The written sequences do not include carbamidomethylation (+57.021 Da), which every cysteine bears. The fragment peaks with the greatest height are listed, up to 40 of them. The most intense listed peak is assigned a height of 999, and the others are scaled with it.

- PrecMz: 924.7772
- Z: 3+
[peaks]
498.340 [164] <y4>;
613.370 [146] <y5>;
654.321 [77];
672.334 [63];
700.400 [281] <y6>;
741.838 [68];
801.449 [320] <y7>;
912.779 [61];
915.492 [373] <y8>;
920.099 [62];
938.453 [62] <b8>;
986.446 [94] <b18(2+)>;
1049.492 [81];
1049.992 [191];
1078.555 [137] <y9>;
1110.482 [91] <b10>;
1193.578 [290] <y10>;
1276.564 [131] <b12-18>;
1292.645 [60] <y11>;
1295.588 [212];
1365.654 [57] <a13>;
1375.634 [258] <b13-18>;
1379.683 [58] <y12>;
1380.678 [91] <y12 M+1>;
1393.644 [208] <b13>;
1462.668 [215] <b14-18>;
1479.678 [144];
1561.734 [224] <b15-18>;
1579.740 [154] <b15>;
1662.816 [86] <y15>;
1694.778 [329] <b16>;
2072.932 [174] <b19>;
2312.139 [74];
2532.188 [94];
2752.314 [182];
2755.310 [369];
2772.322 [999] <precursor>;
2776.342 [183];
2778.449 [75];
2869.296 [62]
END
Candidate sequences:
* IQGMEHLEN[Deamidated]GPSVSVDYNTSDPLIR - highly likely, 85%
Modified residues: deamidation on N9
Molecular formula: C118H186N32O43S
Bonds covered: 11 of 24
Protein: Tensin-1 (TNS1, Q9HBL0)
Observed mass: 2771.310 Da
Order not fixed by the main ion series: I1-E8, N9-G10, P11-V13, P22-R25

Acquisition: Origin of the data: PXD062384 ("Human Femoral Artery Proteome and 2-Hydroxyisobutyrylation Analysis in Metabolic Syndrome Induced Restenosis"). The sample was sourced from Homo sapiens. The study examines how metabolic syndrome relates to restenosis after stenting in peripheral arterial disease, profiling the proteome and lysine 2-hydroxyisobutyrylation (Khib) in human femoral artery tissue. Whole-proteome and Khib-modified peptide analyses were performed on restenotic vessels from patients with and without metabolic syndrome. The protease used was trypsin. Instrument of acquisition: timsTOF Pro. The software merged each recognised isotope cluster into one peak at charge 1.